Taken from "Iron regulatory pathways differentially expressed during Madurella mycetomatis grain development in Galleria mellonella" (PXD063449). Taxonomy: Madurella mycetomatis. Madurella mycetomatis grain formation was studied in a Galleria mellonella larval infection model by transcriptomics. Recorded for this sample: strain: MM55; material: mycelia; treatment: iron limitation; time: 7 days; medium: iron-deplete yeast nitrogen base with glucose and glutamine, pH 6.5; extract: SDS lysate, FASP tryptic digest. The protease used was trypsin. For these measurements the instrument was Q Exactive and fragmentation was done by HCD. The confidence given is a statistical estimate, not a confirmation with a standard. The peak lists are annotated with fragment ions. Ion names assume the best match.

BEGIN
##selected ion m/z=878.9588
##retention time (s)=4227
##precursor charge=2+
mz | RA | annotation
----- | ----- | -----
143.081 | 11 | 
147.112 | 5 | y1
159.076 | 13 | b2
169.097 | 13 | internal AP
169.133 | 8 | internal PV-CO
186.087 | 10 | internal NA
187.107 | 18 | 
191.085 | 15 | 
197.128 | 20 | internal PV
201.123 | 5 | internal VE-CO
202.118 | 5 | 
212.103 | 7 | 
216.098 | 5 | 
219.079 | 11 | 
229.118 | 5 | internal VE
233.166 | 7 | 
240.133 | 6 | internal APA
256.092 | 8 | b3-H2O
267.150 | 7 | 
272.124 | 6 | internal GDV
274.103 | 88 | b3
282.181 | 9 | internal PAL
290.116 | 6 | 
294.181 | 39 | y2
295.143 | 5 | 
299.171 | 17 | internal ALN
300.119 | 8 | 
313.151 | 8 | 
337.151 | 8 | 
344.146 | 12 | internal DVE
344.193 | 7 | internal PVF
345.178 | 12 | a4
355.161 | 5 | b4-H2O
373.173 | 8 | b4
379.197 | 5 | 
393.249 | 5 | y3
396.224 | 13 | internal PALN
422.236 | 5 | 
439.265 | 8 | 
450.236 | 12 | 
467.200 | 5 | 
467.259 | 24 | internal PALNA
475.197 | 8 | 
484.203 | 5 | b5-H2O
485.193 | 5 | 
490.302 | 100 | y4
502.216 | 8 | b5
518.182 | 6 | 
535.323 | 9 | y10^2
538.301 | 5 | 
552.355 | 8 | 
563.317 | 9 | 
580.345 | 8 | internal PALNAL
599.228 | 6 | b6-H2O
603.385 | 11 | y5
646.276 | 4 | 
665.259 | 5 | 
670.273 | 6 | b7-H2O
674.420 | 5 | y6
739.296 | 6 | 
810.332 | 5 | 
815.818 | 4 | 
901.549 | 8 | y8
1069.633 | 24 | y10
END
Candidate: TGDVEDAPALNALPVFK
Assignment confidence: high
Formula: C79H125N19O26
Calculated mass: 1755.9043 Da
Intensity explained: 71%
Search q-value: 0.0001
From protein: Apoptosis-inducing factor 1 (MMYC01_208310, A0A175VVJ6)
Position in protein: 79-95
Protein's organism: Madurella mycetomatis
Order taken from the database: T1-G2, D6-A7, P8-A9, L10-N11